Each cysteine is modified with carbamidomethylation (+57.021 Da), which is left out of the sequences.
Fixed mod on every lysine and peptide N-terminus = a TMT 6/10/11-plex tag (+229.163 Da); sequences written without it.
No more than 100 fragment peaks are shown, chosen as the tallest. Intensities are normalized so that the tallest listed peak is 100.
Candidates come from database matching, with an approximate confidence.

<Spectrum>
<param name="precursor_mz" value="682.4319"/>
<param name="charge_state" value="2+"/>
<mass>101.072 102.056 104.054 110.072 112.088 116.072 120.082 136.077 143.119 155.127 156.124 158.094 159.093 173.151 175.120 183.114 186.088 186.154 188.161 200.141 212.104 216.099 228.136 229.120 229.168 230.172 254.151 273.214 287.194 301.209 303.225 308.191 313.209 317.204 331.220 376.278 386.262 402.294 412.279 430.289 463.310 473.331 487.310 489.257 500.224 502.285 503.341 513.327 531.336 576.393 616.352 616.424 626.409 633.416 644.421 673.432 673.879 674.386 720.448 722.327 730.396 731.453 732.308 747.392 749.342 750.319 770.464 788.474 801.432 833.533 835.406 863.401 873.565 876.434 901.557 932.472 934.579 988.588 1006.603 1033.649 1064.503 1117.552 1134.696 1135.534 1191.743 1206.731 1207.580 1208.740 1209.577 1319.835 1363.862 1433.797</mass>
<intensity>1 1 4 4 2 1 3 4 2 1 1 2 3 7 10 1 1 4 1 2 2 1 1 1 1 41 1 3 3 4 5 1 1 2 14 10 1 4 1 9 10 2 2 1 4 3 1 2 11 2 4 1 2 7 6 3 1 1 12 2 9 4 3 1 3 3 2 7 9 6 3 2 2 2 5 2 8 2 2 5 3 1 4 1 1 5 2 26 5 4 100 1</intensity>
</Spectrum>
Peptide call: TVTLSGISK
Posterior probability: 99%
Formula: C55[13C]8H112N12[15N]2O18; Calculated monoisotopic mass: 1362.8488 Da; Precursor mass error: +0.3 ppm; Bond coverage: 8 of 8; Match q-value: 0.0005; Protein match: Arginine biosynthesis bifunctional protein ArgJ (argJ, Q0K6N4); Organism: Cupriavidus necator; Observed mass: 1362.849 Da; Order not shown by the fragments: none
Assignments: y1 at 376.278, y2 at 463.310, y3 at 576.393, y4 at 633.416, y5 at 720.448, y6 at 833.533, y7 at 934.579, y8 at 1033.649, b1 at 331.220, b2 at 430.289, b3 at 531.336, b4 at 644.421, b5 at 731.453, b6 at 788.474, b7 at 901.557, b8 at 988.588, b2-H2O at 412.279, b3-H2O at 513.327, b4-H2O at 626.409, b6-H2O at 770.464, a1 at 303.225, a2 at 402.294, a3 at 503.341, a4 at 616.424, a7 at 873.565, parent-H2O++ at 673.432, parent at 1363.862, cleaved tag at 230.172

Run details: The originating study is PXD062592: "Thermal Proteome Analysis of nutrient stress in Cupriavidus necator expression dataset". The sample analysed here came from Cupriavidus necator H16. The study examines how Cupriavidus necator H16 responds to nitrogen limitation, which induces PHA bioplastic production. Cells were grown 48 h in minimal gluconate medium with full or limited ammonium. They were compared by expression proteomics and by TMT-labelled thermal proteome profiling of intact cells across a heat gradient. The proteins had been digested by trypsin. MS/MS acquired on Q Exactive. Multiply charged fragments may be listed at their singly charged m/z, since the data were charge-deconvoluted.